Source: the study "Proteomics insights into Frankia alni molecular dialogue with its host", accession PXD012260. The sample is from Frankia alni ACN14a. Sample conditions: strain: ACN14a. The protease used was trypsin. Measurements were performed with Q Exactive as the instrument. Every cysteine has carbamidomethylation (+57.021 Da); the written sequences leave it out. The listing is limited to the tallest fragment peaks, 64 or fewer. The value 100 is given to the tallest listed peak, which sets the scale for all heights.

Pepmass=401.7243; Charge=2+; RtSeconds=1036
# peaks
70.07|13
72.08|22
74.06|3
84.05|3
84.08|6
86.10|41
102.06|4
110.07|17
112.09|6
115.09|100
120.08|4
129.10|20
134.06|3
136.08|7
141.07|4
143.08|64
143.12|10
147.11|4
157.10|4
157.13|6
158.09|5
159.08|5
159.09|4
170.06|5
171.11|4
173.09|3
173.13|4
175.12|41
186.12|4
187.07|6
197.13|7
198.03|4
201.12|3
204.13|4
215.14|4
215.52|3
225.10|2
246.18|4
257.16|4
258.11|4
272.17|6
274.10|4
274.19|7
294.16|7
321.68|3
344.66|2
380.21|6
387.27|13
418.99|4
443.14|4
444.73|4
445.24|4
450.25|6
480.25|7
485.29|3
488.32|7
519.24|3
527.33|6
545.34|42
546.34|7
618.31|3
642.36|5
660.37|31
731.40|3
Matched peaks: 72.08: imm(V), 74.06: imm(T), 86.10: imm(L/I), 112.09: imm(R-NH3), 115.09: a2, 141.07: internal GT-H2O, 143.08: b2, 158.09: y1-NH3, 159.08: internal GT, 175.12: y1, 187.07: internal AD, 197.13: internal TL-H2O, 215.14: internal TL, 257.16: y2-NH3, 258.11: b3, 274.10: internal DGT, 274.19: y2, 321.68: y6-H2O^2, 387.27: y3, 488.32: y4, 527.33: y5-H2O, 545.34: y5, 642.36: y6-H2O, 660.37: y6, 731.40: y7
Suggested sequence: AADGTLVR
Est. probability: 99%
Elemental formula: C33H59N11O12
Calculated mass: 801.4345 Da
Precursor mass error: -0.5 ppm
Protein: Uncharacterized protein (FRAAL0963, Q0RS36)
Residues: 172-179
Organism: Frankia alni
Observed mass: 801.434 Da
Stretches of unproven order: none